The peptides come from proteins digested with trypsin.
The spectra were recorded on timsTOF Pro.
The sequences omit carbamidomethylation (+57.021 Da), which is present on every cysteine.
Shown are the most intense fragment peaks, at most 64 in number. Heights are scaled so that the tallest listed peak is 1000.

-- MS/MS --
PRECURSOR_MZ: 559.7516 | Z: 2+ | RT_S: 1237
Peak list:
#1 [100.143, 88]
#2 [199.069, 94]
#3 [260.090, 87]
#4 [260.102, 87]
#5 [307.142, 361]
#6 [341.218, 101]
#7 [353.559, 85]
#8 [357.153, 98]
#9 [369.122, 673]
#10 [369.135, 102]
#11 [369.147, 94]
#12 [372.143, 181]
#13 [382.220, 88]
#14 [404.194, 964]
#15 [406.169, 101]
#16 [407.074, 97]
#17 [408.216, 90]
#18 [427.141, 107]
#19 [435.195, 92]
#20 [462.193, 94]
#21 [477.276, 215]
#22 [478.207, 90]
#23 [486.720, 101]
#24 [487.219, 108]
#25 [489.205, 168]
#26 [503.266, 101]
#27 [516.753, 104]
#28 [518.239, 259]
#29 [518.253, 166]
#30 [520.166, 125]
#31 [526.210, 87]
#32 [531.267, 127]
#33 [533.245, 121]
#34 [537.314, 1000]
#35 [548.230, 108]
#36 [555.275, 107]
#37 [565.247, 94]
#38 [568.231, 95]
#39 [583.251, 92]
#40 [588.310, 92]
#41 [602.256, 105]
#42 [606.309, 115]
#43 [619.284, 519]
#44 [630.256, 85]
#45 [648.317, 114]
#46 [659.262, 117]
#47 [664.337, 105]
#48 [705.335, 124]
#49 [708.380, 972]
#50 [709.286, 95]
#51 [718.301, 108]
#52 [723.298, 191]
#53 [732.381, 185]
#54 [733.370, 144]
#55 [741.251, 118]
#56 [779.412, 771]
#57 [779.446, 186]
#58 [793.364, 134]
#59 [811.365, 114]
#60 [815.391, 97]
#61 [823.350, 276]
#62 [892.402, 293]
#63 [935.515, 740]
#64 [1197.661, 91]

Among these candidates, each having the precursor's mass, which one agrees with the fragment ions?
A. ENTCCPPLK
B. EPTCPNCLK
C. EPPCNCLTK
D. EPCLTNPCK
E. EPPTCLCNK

D, which is EPCLTNPCK. Tally of matched b and y ions: 0 for A, 1 for B, 1 for C, 6 for D and 1 for E.

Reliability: 0.99
Labelled peaks: 404.19 = y3, 369.12 = b3-H2O, 619.28 = y5, 307.14 = y2, 892.40 = y7, 518.24 = y4, 732.38 = y6, 487.22 = y8-NH3^2+ isotope, 602.26 = y5-NH3, 486.72 = y8-NH3^2+, 583.25 = b5-H2O